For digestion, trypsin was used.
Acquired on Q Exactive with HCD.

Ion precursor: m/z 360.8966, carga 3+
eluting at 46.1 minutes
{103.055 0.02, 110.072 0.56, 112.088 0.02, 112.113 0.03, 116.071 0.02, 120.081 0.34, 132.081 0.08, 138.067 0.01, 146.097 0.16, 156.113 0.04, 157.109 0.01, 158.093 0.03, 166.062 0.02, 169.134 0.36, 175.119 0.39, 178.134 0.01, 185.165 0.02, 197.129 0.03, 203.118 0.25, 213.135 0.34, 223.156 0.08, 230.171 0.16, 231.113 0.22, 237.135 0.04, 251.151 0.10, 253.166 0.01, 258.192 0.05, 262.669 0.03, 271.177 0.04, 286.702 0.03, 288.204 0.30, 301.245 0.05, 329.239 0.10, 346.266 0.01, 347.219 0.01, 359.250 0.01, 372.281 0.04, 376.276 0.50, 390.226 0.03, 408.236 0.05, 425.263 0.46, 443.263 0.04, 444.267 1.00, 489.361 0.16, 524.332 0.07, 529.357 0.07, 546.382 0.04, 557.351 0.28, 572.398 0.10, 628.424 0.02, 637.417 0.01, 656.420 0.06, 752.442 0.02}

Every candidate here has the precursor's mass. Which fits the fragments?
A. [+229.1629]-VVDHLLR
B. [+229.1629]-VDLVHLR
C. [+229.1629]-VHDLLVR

Select B ([+229.1629]-VDLVHLR). Matching the b and y ions to the spectrum gives 4 for A, 12 for B and 3 for C.

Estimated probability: 0.99
Fragment assignments: 175.119 -> y1 +R, 288.204 -> y2 +L, 425.263 -> y3 +H, 213.135 -> y3^2+, 524.332 -> y4 +V, 262.669 -> y4^2+, 637.417 -> y5 +L, 752.442 -> y6 +D, 329.239 -> b1 +[+229.1629]-V, 444.267 -> b2 +D, 557.351 -> b3 +L, 656.420 -> b4 +V, 157.109 -> y1-H2O, 158.093 -> y1-NH3, 271.177 -> y2-NH3, 408.236 -> y3-NH3, 301.245 -> a1, 529.357 -> a3, 628.424 -> a4, 223.156 -> internal-HL-CO, 237.135 -> internal-VH, 251.151 -> internal-HL, 110.072 -> immonium H, 112.088 -> immonium R-NH3, 230.171 -> cleaved tag